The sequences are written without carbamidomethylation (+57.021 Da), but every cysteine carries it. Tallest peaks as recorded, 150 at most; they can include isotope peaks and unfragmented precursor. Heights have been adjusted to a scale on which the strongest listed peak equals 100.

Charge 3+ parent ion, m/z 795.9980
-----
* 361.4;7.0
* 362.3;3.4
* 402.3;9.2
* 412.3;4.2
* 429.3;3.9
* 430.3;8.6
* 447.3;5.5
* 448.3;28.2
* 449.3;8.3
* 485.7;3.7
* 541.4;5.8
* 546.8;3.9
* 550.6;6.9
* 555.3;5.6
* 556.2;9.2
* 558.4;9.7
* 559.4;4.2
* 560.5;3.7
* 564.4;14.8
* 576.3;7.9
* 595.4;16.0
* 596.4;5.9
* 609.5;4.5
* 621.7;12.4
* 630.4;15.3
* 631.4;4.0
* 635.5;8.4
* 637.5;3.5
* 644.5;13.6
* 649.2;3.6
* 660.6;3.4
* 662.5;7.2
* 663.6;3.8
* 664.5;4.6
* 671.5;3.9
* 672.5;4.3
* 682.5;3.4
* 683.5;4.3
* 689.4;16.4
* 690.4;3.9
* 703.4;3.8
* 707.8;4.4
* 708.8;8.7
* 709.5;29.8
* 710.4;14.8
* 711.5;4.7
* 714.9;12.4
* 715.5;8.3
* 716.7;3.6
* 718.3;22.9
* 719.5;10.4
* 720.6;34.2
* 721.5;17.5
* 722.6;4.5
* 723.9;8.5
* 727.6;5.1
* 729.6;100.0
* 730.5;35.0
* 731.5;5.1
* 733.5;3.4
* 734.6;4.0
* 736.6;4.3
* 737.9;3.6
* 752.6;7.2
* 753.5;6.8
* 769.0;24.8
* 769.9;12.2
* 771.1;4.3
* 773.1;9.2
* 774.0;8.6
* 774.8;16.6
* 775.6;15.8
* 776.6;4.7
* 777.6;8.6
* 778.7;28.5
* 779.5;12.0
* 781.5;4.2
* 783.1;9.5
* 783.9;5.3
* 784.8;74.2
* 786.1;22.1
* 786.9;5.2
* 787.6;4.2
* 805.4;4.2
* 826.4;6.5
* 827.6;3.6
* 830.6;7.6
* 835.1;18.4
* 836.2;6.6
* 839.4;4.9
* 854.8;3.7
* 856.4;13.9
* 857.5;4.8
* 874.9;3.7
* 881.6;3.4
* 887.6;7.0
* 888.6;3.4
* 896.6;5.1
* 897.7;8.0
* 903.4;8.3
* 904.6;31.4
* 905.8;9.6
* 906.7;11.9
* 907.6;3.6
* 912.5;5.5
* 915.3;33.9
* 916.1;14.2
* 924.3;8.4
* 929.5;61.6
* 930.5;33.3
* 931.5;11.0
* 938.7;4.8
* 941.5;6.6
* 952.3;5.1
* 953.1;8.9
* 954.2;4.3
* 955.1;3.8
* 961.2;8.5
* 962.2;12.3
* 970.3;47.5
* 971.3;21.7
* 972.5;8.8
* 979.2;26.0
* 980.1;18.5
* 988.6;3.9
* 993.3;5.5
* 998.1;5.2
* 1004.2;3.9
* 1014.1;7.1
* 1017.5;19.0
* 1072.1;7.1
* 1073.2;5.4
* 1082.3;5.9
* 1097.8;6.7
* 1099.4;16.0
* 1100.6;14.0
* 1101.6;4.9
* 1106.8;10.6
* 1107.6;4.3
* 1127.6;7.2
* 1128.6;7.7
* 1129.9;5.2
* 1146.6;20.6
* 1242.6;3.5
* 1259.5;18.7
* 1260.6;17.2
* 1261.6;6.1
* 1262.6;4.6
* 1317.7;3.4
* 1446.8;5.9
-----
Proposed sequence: AGDWKCPNPTCENM[Oxidation]NFSWR [99%]
Chemical formula: C101H144N30O32S3
Precursor error: -0.1 ppm
Matched intensity: 39%
From protein: RNA-binding protein FUS (FUS, P35637)
Location: 423-441
Organism: Homo sapiens
Neutral mass: 2384.972 Da
Identified fragments: 402.3 (a4) | 430.3 (b4 or y3-H2O) | 448.3 (y3) | 449.3 (y3 isotope) | 558.4 (b5) | 559.4 (b5 isotope) | 564.4 (b10^2) | 595.4 (y4) | 596.4 (y4 isotope) | 630.4 (y9^2) | 635.5 (b11-H2O^2) | 644.5 (b11^2) | 708.8 (b12^2) | 709.5 (y5) | 710.4 (y5 isotope) | 718.3 (b6) | 719.5 (b6 isotope) | 729.6 (y11^2) | 835.1 (y13^2) | 856.4 (y6) | 857.5 (y6 isotope) | 915.3 (y14^2) | 929.5 (b8) | 930.5 (b8 isotope) | 970.3 (b16^2) | 979.2 (y15^2) | 1099.4 (y8) | 1100.6 (y8 isotope) | 1106.8 (b18^2) | 1127.6 (b10) | 1259.5 (y9) | 1260.6 (y9 isotope)

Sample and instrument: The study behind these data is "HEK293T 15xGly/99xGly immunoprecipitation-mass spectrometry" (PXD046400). The sample originates from Homo sapiens. Sample conditions: strain: HEK293T; material: cells; extract: anti-HA immunoprecipitate. Proteins were proteolysed with trypsin. The peptide ions were fragmented by CID; the mass spectrometer was LTQ Orbitrap Elite. Expect fragment mass errors of up to 0.5 m/z.